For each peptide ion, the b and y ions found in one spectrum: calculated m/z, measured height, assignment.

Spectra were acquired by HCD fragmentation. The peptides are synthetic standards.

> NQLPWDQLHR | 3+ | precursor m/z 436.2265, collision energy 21
476.243 100 = y7++
532.785 54 = y8++
243.109 22 = b2
356.193 9 = b3
668.347 6 = y5
427.717 5 = y6++
553.320 5 = y4
312.178 4 = y2
854.427 4 = y6
175.119 2 = y1
425.262 2 = y3
596.815 2 = y9++
951.480 1 = y7

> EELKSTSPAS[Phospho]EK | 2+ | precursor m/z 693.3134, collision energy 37
259.092 100 = b2
147.113 19 = y1
886.355 11 = y8
372.177 9 = b3
587.304 9 = b5
775.383 8 = b7
276.155 6 = y2
611.244 6 = y5
500.271 5 = b4
564.271 4 = y10++
443.154 3 = y3
698.276 3 = y6
1014.450 3 = y9
688.351 2 = b6
799.323 2 = y7

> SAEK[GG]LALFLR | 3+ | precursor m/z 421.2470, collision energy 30
435.271 100 = y3
548.355 84 = y4
619.393 66 = y5
159.076 31 = b2
288.203 28 = y2
175.119 25 = y1
732.477 22 = y6
714.378 12 = b6
643.341 9 = b5
530.257 8 = b4
218.139 6 = y3++
288.119 6 = b3
265.632 4 = b4++
274.681 4 = y4++
487.811 4 = y7++
322.174 1 = b5++

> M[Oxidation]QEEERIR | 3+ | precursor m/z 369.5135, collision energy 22
416.220 100 = y6++
287.177 51 = y4++
480.249 49 = y7++
351.698 41 = y5++
222.656 8 = y3++
175.119 6 = y1
276.101 6 = b2
534.186 4 = b4
288.203 3 = y2
405.144 3 = b3

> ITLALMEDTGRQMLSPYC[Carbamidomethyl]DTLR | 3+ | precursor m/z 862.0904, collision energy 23
1036.964 100 = y17++
924.424 69 = y7
1011.456 63 = y8
1093.506 62 = y18++
665.345 56 = b12++
971.443 53 = y16++
1129.024 52 = y19++
1185.566 47 = y20++
462.716 36 = y7++
399.260 27 = b4
906.922 27 = y15++
730.865 22 = b13++
1124.541 22 = y9
506.232 19 = y8++
215.139 18 = b2
830.923 18 = b15++
787.407 16 = b14++
849.409 16 = y14++
512.344 15 = b5
1236.090 15 = y21++
798.885 12 = y13++
1329.683 10 = b12
1660.840 10 = b15
1460.724 8 = b13
601.316 7 = b11++
643.385 7 = b6
827.372 7 = y6
1201.625 7 = b11
1573.808 7 = b14
328.223 5 = b3
1255.581 4 = y10
175.119 3 = y1
389.251 3 = y3
664.308 3 = y5
887.454 3 = b8
988.502 3 = b9
504.278 1 = y4

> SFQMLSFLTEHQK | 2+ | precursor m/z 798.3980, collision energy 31
989.505 100 = y8
363.166 74 = b3
1102.589 58 = y9
1233.630 46 = y10
902.473 36 = y7
412.230 33 = y3
642.321 33 = y5
235.108 27 = b2
755.405 27 = y6
494.207 23 = b4
541.273 16 = y4
275.171 10 = y2
607.291 9 = b5
681.348 8 = y11++
1361.688 8 = y11
147.113 4 = y1
617.318 4 = y10++
694.323 3 = b6
954.475 3 = b8
754.882 2 = y12++
1321.625 1 = b11

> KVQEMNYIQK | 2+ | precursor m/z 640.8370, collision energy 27
1053.503 100 = y8
1152.572 62 = y9
1006.503 61 = b8
893.419 46 = b7
275.171 36 = y2
147.113 34 = y1
925.445 34 = y7
1134.561 29 = b9
730.355 19 = b6
228.171 18 = b2
796.402 17 = y6
388.255 14 = y3
665.362 11 = y5
551.319 10 = y4

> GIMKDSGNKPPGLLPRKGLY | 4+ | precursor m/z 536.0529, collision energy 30
605.869 100 = y11++
557.343 42 = y10++
657.700 36 = y18+++
404.248 34 = y11+++
733.436 23 = y6
532.979 19 = y15+++
614.019 19 = y17+++
182.081 18 = y1
171.113 12 = b2
648.342 12 = b13++
545.275 11 = b5
367.221 8 = y6++
654.044 7 = b19+++
856.478 7 = y16++
514.763 5 = b10++
571.321 5 = y16+++
803.372 5 = b8
931.467 5 = b9
591.800 4 = b12++
423.763 3 = y7++
508.816 3 = y9++
563.290 3 = b11++
597.342 3 = b17+++
689.329 3 = b7
798.965 3 = y15++
1113.678 3 = y10
302.153 1 = b3
632.307 1 = b6
669.916 1 = y12++
846.520 1 = y7
1016.625 1 = y9
1210.731 1 = y11